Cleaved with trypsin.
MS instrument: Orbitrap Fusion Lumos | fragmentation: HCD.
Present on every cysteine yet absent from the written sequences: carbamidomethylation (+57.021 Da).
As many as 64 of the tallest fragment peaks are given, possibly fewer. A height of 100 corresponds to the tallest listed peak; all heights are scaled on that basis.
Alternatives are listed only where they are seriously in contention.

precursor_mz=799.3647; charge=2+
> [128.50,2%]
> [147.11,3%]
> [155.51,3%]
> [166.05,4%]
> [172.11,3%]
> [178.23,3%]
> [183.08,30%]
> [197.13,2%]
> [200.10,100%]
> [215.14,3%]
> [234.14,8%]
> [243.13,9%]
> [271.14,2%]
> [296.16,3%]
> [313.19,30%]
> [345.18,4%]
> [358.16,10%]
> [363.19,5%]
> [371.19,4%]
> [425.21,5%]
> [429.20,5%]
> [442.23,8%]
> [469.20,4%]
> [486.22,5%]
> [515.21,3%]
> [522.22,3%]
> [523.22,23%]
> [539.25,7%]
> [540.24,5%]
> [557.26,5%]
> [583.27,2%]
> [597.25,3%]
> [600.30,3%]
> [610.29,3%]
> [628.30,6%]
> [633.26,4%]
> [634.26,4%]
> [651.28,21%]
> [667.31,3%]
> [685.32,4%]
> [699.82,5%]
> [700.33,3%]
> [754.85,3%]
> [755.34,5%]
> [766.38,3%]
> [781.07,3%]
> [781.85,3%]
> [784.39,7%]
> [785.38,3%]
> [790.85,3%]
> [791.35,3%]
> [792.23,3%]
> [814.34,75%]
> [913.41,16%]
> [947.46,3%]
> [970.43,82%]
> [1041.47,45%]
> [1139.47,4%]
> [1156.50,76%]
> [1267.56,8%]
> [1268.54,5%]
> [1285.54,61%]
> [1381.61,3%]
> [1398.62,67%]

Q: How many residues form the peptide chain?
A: Its length is 14 residues.

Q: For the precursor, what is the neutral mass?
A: Using (m/z − 1.00728) × 2, the mass is 1596.715 Da.

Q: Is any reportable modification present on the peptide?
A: No modifications to list.

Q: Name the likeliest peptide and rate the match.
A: AQLEDAGVYQCESK - 99%

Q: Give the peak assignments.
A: 200.10 b2, 970.43 y8, 1156.50 y10, 814.34 y6, 1398.62 y12, 1285.54 y11, 1041.47 y9, 183.08 b2-NH3, 313.19 b3, 523.22 y4, 651.28 y5, 913.41 y7, 358.16 int. LED, 243.13 int. LE, 442.23 b4, 234.14 y2, 539.25 b5-H2O, 784.39 b8, 628.30 b6, 557.26 b5, 363.19 y3, 429.20 int. LEDA, 755.34 y13-H2O²⁺ 13C, 699.82 y12²⁺, 486.22 int. QLED, 425.21 b4-NH3, 685.32 b7, 1139.47 y10-NH3, 633.26 y5-H2O, 371.19 int. QLE, 345.18 y3-H2O, 147.11 y1, 947.46 b9, 215.14 int. LE-CO, 600.30 a6, 754.85 y13-H2O²⁺, 610.29 b6-H2O, 791.35 p-NH3²⁺ 13C, 766.38 b8-H2O, 1381.61 y12-NH3, 296.16 b3-NH3, 790.85 p-NH3²⁺, 172.11 a2, 667.31 b7-H2O